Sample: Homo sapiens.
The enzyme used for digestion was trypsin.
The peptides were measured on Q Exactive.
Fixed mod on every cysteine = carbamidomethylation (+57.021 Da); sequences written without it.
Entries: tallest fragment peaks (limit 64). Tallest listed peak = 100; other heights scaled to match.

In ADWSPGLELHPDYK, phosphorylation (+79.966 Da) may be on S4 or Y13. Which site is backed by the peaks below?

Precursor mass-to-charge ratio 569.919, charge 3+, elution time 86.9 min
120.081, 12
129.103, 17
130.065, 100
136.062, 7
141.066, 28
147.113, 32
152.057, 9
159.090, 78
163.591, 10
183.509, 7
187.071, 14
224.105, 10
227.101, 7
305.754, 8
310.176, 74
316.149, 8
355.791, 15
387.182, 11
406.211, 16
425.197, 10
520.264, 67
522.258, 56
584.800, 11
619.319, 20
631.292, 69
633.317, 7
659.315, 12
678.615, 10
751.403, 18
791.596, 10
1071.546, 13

The site is S4: ADWS[+79.9663]PGLELHPDYK. When tested against y2 at 310.176, y4 at 522.258 and y9 at 1071.546, the placement at S4 holds and the placement at Y13 does not.

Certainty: very strong, 99%
Annotated peaks: y1-H2O = 129.10 | y1 = 147.11 | immonium W = 159.09 | b2 = 187.07 | y2 = 310.18 | y4 = 522.26 | y10 2+ = 584.80 | y11-H3PO4 2+ = 619.32 | y5 = 659.32 | y9 = 1071.55